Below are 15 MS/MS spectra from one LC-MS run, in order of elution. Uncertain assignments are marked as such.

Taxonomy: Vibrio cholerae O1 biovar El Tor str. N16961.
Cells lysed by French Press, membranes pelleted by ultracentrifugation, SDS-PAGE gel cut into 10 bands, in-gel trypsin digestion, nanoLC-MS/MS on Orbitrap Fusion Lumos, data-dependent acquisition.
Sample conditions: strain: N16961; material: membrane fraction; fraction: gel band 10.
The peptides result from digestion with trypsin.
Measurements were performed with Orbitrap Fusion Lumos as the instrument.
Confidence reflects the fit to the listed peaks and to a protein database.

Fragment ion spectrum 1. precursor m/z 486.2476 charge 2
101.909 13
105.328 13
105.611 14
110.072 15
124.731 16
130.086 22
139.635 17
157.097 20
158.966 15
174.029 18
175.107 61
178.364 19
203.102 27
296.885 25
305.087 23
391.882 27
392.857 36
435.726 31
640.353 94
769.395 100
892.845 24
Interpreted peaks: H immonium (110.072), a2 (175.107), b2 (203.102), y7 2+ (435.726), y5 (640.353), y6 (769.395)
Possible identities:
- TTESQIHR (90%)

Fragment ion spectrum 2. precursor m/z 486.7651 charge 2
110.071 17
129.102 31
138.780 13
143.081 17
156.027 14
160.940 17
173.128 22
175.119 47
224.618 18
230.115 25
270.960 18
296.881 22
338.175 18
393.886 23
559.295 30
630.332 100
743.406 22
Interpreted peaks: b2 (143.081), y1 (175.119), b3 (230.115), y5 (559.295), y6 (630.332), y7 (743.406)
Possible identities:
- AASLAANQAR (99%)

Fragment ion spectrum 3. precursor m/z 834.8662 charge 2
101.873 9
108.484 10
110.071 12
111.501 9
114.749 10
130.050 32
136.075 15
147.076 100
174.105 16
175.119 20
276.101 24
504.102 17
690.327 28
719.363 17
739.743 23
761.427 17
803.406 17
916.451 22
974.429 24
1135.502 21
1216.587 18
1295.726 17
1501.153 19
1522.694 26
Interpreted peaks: y1-NH3 (130.050), Y immonium (136.075), y1 (147.076), b6 (690.327), y10 (1135.502), y11-H2O (1216.587)
Possible identities:
- EGM(+15.99)TVRPYTDNNGAQ (60%)

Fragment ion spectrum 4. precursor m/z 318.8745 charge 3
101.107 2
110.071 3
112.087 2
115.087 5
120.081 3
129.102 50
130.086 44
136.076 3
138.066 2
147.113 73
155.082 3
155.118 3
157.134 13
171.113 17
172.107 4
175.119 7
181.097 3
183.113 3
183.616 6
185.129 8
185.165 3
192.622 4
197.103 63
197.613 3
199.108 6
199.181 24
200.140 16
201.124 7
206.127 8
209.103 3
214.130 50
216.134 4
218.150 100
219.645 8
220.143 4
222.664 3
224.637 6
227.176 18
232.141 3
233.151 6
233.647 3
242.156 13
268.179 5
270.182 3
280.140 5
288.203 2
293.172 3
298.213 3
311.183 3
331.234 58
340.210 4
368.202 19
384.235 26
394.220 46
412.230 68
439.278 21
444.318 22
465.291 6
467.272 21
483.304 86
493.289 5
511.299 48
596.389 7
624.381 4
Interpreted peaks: K immonium (101.107), R-NH3 immonium (112.087), y1-H2O (129.102), y1-NH3 (130.086), y1 (147.113), LA-CO internal (157.134), PT-CO internal (171.113), PT-H2O internal (181.097), LA internal (185.129), b2-NH3 (197.103), b4-H2O 2+ (197.613), PT internal (199.108), IL-CO internal (199.181), y2-H2O (200.140), y2-NH3 (201.124), b2 (214.130), y2 (218.150), y4 2+ (222.664), IL internal (227.176), b3-H2O (293.172), ILA internal (298.213), b3 (311.183), y3 (331.234), a4 (384.235), b4-H2O (394.220), b4 (412.230), y4 (444.318), a5 (483.304), b5-H2O (493.289), b5 (511.299), a6 (596.389), b6 (624.381)
Possible identities:
- GRPTVILAK (99%)

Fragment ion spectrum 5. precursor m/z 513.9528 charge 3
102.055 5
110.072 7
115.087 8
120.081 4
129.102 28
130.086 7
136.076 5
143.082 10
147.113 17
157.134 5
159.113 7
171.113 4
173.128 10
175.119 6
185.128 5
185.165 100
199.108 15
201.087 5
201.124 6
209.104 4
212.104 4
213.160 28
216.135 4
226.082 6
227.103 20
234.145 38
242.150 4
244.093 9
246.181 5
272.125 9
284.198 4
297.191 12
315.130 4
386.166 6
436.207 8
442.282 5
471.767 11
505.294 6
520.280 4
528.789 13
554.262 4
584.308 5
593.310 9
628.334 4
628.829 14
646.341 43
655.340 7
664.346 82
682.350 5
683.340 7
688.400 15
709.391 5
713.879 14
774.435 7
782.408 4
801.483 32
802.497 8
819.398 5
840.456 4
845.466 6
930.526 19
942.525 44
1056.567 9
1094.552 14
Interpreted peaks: E immonium (102.055), AA-CO internal (115.087), y1-H2O (129.102), y1-NH3 (130.086), AA internal (143.082), y1 (147.113), VA internal (171.113), LS-CO internal (173.128), a2 (185.165), AE internal (201.087), LS internal (201.124), NP internal (212.104), b2 (213.160), y2-H2O (216.135), EN-H2O internal (226.082), y2 (234.145), VAA internal (242.150), EN internal (244.093), AAE internal (272.125), b3 (284.198), PAK internal (297.191), AEN internal (315.130), AAEN internal (386.166), y4 (436.207), y9 2+ (471.767), y10-NH3 2+ (520.280), y10 2+ (528.789), y11-H2O 2+ (584.308), y11 2+ (593.310), y6-H2O (628.334), y12 2+ (628.829), y6 (646.341), y13-H2O 2+ (655.340), y13 2+ (664.346), y14 2+ (713.879), y7 (774.435), y8 (845.466), y9 (942.525), y10 (1056.567)
Possible identities:
- LVAAENPAKPLSDSK (99%)

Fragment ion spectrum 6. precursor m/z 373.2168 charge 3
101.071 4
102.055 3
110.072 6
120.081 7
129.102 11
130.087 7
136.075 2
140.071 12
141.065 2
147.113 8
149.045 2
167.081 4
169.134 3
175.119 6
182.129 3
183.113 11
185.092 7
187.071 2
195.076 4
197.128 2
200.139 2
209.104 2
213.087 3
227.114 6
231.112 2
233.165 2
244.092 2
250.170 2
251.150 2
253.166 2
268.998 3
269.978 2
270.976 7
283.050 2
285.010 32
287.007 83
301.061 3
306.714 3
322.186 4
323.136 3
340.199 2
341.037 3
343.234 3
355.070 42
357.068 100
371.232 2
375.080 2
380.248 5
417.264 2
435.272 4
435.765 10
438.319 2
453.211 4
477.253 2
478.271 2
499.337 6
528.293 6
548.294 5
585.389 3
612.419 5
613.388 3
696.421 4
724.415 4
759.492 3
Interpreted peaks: Q immonium (101.071), a1 (102.055), F immonium (120.081), y1-H2O (129.102), y1-NH3 (130.087), y1 (147.113), b2-H2O (213.087), y4 2+ (250.170), y5 2+ (306.714), y3 (343.234), y6 2+ (380.248), y7-NH3 2+ (435.765), y4 (499.337), y5 (612.419), y6 (759.492)
Possible identities:
- ETQFIRPVK (90%)

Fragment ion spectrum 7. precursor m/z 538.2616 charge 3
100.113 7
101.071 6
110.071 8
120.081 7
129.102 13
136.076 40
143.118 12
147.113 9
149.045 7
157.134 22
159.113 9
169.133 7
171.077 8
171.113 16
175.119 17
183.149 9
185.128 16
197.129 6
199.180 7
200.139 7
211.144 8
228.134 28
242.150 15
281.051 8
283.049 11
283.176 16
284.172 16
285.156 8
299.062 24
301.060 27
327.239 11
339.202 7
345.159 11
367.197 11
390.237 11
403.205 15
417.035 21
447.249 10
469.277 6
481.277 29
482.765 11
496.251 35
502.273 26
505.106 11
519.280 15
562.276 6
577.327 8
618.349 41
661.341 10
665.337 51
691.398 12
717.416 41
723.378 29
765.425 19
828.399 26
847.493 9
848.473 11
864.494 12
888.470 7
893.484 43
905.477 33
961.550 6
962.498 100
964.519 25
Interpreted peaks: Q immonium (101.071), Y immonium (136.076), y1 (175.119), b4-H2O (367.197), y3 (403.205), y4 (502.273), y5 (665.337), y6 (828.399)
Possible identities:
- EAALASNQYYVNNR (90%)
Probably mixed in: IGGMVVEGSVK/2 at m/z 538.29, with y1 (147.113), b2 (171.113), b3 (228.134), y4 (390.237), y5 (519.280), y6 (618.349), y7 (717.416), y9 (905.477), y10 (962.498)

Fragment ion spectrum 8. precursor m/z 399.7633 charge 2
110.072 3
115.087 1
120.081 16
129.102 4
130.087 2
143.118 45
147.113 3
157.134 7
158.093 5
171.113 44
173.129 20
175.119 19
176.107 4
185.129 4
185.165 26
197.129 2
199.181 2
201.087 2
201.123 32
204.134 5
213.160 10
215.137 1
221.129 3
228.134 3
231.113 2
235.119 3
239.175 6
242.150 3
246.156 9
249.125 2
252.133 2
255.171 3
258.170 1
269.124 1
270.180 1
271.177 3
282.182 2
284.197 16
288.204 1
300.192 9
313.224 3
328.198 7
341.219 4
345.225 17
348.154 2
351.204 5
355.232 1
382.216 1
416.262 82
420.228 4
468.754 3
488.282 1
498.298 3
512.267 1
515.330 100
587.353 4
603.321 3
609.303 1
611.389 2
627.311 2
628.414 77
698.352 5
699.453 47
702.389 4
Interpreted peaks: a2 (143.118), AI-CO internal (157.134), y1-NH3 (158.093), b2 (171.113), y1 (175.119), AI internal (185.129), IV-CO internal (185.165), IV internal (213.160), VAG internal (228.134), AGL internal (242.150), y5 2+ (258.170), y2-NH3 (271.177), b3 (284.197), y2 (288.204), y3-NH3 (328.198), IVAG internal (341.219), y3 (345.225), AIVA internal (355.232), y4 (416.262), y5 (515.330), y6-NH3 (611.389), y6 (628.414), y7 (699.453)
Possible identities:
- VAIVAGLR (99%)

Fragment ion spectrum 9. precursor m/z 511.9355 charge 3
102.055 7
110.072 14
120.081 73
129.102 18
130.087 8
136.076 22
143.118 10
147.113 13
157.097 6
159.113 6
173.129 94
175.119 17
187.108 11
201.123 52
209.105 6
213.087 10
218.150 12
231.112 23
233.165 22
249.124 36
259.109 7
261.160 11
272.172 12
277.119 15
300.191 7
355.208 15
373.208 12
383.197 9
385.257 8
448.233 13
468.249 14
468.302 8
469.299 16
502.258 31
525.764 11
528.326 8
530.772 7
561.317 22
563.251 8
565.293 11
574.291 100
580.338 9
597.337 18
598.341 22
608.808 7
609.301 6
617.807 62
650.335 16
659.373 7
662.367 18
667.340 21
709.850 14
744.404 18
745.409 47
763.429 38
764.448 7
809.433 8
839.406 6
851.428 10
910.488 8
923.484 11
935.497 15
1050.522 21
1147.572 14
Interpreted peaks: Y immonium (136.076), VS-CO internal (159.113), a2 (173.129), y1 (175.119), VS internal (187.108), b2 (201.123), PD internal (213.087), y2 (272.172), b3 (300.191), y3 (385.257), y8 2+ (468.249), y9 2+ (525.764), y10 2+ (574.291), y11-H2O 2+ (608.808), y11 2+ (617.807), y12 2+ (667.340), y8 (935.497), y9 (1050.522), y10 (1147.572)
Possible identities:
- SLVSPDGDSYKLPR (99%)

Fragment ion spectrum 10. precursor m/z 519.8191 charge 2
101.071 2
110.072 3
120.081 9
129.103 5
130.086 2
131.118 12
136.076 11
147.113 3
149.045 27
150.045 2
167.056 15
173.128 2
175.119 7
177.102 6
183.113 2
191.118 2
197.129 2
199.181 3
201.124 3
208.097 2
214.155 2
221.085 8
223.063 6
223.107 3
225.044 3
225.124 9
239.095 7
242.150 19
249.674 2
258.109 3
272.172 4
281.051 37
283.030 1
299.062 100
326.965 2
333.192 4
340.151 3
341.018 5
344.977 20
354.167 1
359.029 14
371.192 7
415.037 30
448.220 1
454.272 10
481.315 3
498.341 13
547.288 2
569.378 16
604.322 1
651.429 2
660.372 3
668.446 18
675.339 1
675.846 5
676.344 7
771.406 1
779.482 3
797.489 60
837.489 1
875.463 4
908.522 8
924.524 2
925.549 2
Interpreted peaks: Q immonium (101.071), y1 (175.119), a2 (214.155), b2-NH3 (225.124), b2 (242.150), y4 2+ (249.674), b3-NH3 (354.167), b3 (371.192), y8-H2O 2+ (454.272), y4-NH3 (481.315), y4 (498.341), y5 (569.378), y6 (668.446), y7-H2O (779.482), y7 (797.489), y8-NH3 (908.522), y8 (925.549)
Possible identities:
- LQEVAPLIR (99%)

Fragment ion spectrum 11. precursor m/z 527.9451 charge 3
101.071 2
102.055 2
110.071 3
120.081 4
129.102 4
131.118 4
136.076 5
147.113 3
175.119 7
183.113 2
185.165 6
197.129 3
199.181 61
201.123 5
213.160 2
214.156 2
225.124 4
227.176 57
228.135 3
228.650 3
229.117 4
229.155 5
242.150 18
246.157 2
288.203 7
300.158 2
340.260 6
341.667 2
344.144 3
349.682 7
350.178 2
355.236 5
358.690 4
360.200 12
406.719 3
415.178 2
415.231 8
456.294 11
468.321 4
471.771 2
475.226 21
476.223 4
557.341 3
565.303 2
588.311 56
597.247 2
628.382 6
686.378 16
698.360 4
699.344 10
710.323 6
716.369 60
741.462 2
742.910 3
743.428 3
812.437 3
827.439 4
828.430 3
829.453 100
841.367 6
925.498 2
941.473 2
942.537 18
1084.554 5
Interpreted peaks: E immonium (102.055), H immonium (110.071), y1 (175.119), y4 2+ (228.650), y2 (288.203), y4 (456.294), y5 (557.341), b5 (597.247), y6 (628.382), b6 (710.323), y7 (741.462), b7 (841.367)
Possible identities:
- VAC(+57.02)HEIMLATPAIR (90%)

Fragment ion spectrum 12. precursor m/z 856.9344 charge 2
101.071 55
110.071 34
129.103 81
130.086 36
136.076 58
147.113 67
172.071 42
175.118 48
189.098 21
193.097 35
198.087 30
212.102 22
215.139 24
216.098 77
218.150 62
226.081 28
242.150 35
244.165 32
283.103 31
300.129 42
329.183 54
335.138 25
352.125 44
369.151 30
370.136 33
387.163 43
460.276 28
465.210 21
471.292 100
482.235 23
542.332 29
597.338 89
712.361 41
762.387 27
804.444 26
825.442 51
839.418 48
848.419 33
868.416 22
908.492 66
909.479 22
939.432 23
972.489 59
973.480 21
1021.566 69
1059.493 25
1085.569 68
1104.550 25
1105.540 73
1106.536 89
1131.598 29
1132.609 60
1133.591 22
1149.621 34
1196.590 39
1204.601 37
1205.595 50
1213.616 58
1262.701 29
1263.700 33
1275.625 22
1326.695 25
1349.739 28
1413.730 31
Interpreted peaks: Q immonium (101.071), H immonium (110.071), y1-H2O (129.103), y1-NH3 (130.086), y1 (147.113), b2 (172.071), y2 (218.150), b3-NH3 (283.103), b3 (300.129), y3-H2O (329.183), b4-H2O (369.151), b4-NH3 (370.136), b4 (387.163), y4 (460.276), b5-H2O (482.235), y5 (597.338), y6 (712.361), y13-H2O 2+ (762.387), y7 (825.442), parent-NH3 2+ (848.419), y8 (972.489), y9-CH4SO (1021.566), y9 (1085.569), y10-CH4SO (1149.621), y10-NH3 (1196.590), y10 (1213.616), y11-CH4SO (1262.701), y11-CH4SO 13C (1263.700), y11 (1326.695), y12-CH4SO (1349.739), y12 (1413.730)
Possible identities:
- GNQSLQLM(+15.99)IDHLEAK (99%)

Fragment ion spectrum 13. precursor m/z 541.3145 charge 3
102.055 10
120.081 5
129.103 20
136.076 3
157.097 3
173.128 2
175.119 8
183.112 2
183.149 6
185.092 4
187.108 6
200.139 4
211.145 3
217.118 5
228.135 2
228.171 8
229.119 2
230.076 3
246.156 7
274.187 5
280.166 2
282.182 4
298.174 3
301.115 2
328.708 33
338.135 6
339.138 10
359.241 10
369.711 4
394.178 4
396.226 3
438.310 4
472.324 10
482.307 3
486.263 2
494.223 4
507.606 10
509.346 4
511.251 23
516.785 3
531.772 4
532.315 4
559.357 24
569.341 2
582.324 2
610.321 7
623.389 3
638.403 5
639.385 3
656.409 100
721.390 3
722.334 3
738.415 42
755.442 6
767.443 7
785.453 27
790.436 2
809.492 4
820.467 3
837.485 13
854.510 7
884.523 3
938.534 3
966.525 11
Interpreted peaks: E immonium (102.055), PS-CO internal (157.097), y1 (175.119), PS internal (185.092), b2-NH3 (211.145), b2 (228.171), VE internal (229.119), ND internal (230.076), y2 (246.156), PSL-H2O internal (280.166), PLA internal (282.182), PSL internal (298.174), AND internal (301.115), y6 2+ (328.708), y3 (359.241), b7 2+ (369.711), PLAN internal (396.226), b4 (438.310), y4 (472.324), b5 (509.346), PLAND internal (511.251), y5 (559.357), PLANDV internal (610.321), b6 (623.389), y6-H2O (638.403), y6-NH3 (639.385), y6 (656.409), b7-NH3 (721.390), b7 (738.415), y7-H2O (767.443), y7 (785.453), a8 (809.492), b8 (837.485), y8 (884.523), a9 (938.534), b9 (966.525)
Possible identities:
- KVPLANDVEPSLIAR (99%)

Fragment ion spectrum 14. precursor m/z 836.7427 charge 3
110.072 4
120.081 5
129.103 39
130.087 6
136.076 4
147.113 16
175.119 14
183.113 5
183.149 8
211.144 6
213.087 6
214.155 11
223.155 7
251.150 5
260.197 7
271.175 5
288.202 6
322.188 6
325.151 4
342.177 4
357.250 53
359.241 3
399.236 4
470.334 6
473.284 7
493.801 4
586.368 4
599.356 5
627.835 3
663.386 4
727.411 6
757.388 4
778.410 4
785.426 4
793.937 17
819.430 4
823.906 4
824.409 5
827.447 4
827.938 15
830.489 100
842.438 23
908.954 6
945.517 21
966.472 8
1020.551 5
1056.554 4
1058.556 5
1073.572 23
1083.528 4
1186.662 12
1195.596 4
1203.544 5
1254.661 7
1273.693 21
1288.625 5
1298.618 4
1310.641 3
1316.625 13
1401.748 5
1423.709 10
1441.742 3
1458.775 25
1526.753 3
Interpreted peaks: H immonium (110.072), F immonium (120.081), Y immonium (136.076), y1 (175.119), b2-H2O (213.087), y2 (322.188), y10 2+ (627.835), y5 (663.386), y6 (778.410), y13 2+ (823.906), y13 2+ 13C (824.409), y15 2+ (908.954), y8 (1020.551), y10 (1254.661)
Possible identities:
- ETLSFNGLYDNPHNKDVLEFR (90%)

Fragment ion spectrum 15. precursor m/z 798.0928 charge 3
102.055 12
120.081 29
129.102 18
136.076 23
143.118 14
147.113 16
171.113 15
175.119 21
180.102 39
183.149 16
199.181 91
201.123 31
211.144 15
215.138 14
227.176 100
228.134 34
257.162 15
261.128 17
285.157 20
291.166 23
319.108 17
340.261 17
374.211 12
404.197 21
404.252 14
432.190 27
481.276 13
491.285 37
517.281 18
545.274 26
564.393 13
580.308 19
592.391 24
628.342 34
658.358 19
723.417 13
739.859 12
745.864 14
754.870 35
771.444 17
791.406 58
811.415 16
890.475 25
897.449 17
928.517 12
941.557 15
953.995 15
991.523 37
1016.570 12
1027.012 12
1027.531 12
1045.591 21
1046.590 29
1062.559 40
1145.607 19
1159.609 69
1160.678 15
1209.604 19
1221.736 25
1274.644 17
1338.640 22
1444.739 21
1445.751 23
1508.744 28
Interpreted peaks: E immonium (102.055), y1-H2O (129.102), Y immonium (136.076), GI-CO internal (143.118), y1 (147.113), GI internal (171.113), a2 (199.181), TV internal (201.123), b2 (227.176), GGI internal (228.134), IM(+15.99) internal (261.128), GGGI internal (285.157), y3 (291.166), M(+15.99)GGG internal (319.108), b3 (340.261), LIM(+15.99) internal (374.211), y4 (404.252), y5 (491.285), y6 (628.342), b7 (658.358), y14-H2O 2+ (745.864), y14 2+ (754.870), b8 (771.444), y7 (791.406), y15 2+ (811.415), y8 (890.475), b10 (941.557), y9 (991.523), y20 2+ (1027.012), y10 (1062.559), y11 (1209.604), y12-CH4SO (1274.644), y12 (1338.640), y14-CH4SO (1444.739), y14-CH4SO 13C (1445.751), y14 (1508.744)
Possible identities:
- LLIM(+15.99)GGGIIGLEM(+15.99)ATVYHSLGSK (99%)